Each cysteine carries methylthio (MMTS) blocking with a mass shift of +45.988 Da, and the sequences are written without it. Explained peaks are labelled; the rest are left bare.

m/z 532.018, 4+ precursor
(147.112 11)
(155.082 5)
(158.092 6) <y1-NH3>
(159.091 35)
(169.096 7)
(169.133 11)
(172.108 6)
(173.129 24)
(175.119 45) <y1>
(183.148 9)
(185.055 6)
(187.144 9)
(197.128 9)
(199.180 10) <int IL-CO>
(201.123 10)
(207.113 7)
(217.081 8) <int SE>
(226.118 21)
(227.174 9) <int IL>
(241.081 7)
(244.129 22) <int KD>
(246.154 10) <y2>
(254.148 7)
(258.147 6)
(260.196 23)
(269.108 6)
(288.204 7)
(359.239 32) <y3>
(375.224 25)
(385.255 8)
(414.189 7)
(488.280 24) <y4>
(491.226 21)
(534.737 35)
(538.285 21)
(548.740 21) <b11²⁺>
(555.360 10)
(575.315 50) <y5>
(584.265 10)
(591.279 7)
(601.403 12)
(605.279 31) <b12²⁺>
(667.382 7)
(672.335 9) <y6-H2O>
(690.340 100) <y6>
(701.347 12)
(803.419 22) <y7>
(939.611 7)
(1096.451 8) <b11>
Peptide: NDGSKDHGDGILLIDSEIAR, 90%
Modified residues: none
Molecular formula: C88H145N27O34
Matched intensity: 50%
Bond coverage: 9 of 19
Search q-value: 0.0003
From protein: Proteasome regulatory particle subunit (RPN9, A6ZZ23)
Location: 116-135
Protein's organism: Saccharomyces cerevisiae
Measured neutral mass: 2124.043 Da

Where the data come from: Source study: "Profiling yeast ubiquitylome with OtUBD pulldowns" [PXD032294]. The origin of the sample is Saccharomyces cerevisiae. Sample details: material: whole cell lysate, affinity pulldown eluate; medium: YPD; time: mid-exponential phase. The proteins had been digested by trypsin. The peptides were measured on Q Exactive.